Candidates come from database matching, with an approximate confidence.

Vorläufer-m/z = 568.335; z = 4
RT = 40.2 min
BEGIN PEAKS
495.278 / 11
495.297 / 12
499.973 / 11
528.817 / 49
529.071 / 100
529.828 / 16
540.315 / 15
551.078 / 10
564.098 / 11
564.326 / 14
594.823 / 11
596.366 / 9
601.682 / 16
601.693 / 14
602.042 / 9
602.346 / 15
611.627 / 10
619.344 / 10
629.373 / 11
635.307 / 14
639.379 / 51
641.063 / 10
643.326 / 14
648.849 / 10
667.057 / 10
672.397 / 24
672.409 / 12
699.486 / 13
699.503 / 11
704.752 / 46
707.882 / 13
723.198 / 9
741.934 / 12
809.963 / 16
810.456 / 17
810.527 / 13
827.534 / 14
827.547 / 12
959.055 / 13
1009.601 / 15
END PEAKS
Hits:
#1 ASPVLLAHHEQLFQVARKLL, 90%
Modifications: none
Calculated mass: 2269.3059 Da
Share of listed intensity explained: 52%
Cleavages seen: 8 of 19
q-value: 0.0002
Protein: Proline dehydrogenase 1, mitochondrial (Prodh, Q9WU79)
Location: 80-99
Species: Mus musculus
Measured neutral mass: 2269.311 Da
Residues the ladder does not order: A1-S2, L6-A7, H8-L12, V15-L20
Fragment ions: 528.817 y18++++ | 529.071 y18++++ isotope | 540.315 y13+++ | 601.682 y15+++ | 639.379 y16+++ | 648.849 b12++ | 672.397 y17+++ | 699.486 y6+ | 704.752 y18+++ | 809.963 y13++ | 810.527 y7-NH3+ | 827.547 y7+

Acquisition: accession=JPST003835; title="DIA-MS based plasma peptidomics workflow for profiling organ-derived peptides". Derived from Mus musculus. Experimental condition: material: liver; extract: endogenous peptide extract. Was there a digestion step? No, the peptides were measured without protease treatment. Data acquired on timsTOF HT.